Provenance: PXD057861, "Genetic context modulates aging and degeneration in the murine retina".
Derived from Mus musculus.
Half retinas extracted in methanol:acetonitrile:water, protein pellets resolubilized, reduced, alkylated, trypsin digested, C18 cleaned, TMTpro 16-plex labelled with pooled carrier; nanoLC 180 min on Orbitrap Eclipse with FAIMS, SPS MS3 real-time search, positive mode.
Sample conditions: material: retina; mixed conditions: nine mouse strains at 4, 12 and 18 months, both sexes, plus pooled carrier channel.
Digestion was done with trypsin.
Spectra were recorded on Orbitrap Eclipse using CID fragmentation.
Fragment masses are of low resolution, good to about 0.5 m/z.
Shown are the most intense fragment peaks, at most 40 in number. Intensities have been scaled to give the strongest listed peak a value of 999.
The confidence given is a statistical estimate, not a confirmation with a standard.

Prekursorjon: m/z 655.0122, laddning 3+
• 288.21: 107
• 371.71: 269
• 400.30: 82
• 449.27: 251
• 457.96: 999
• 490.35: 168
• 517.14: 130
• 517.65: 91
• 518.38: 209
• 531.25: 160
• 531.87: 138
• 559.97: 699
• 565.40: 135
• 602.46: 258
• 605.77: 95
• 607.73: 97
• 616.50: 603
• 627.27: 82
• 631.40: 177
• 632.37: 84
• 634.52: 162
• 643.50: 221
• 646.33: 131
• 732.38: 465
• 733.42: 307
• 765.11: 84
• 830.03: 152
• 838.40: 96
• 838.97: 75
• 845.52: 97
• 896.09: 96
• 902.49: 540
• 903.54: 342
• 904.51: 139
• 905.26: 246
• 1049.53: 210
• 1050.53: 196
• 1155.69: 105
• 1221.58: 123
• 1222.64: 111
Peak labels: 288.21 = y2; 518.38 = y4; 631.40 = y5; 732.38 = y6; 845.52 = y7; 902.49 = y8; 1049.53 = y9; 1221.58 = y11; 490.35 = b2; 627.27 = b3; 371.71 = b4²⁺; 457.96 = b6²⁺; 531.25 = b7²⁺; 559.97 = b8²⁺; 616.50 = b9²⁺; 838.40 = b13²⁺; 602.46 = y11-H2O²⁺; 765.11 = b12-H2O²⁺; 400.30 = b5²⁺ or y3-NH3; 632.37 = y5 13C; 903.54 = y8 13C; 1222.64 = y11 13C
Rank 1: (tmtpro)-ANHDGDFGITLTELR (99%)
Molecular formula: C79[13C]7H136N22[15N]2O28 | Theoretical neutral mass: 1962.0131 Da | Share of listed intensity explained: 68% | Bonds covered: 10 of 14 | Measured neutral mass: 1962.015 Da | Specificity: one end was not made by the enzyme | Stretches of unproven order: A1-N2, G5-D6, T12-E13, L14-R15